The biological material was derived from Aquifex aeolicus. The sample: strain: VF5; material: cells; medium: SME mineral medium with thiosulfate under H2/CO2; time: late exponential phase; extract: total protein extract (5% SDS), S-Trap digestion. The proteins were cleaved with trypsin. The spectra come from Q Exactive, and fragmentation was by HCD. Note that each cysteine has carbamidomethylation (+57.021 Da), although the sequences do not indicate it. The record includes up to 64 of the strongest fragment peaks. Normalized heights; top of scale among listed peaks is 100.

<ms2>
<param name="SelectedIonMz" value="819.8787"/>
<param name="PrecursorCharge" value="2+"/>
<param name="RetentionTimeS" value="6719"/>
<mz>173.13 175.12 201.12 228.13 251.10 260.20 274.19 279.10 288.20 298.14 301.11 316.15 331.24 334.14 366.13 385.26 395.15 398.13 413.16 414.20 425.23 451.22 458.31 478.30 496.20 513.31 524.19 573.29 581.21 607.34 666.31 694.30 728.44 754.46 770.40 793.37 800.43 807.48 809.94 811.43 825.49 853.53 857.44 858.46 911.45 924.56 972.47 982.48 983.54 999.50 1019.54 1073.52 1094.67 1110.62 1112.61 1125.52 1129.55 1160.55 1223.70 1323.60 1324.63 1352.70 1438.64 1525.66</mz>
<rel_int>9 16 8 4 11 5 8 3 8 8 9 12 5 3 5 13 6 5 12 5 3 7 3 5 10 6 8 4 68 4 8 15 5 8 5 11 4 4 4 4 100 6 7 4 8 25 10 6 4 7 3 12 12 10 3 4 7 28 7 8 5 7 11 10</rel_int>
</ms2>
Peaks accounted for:
- 260.20: y2 +LK
- 331.24: y3 +A
- 478.30: y4 +F
- 607.34: y5 +E
- 770.40: y6 +Y
- 857.44: y7 +S
- 972.47: y8 +D
- 1073.52: y9 +T
- 1160.55: y10 +S
- 1323.60: y11 +Y
- 1438.64: y12 +D
- 1525.66: y13 +S
- 201.12: b2 +IS
- 316.15: b3 +D
- 298.14: b3-18
- 173.13: a2
- 366.13: SDY internal
Call: ISDYSTDSYEFALK
Chance of being right: 0.99
Mods: none; Formula: C74H107N15O27; Calculated mass: 1637.7461 Da; Error: -2.0 ppm; Explained intensity: 23%; Bonds covered: 12 of 13; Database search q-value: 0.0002; Termini: one end was not made by the enzyme; Order taken from the database: L13-K14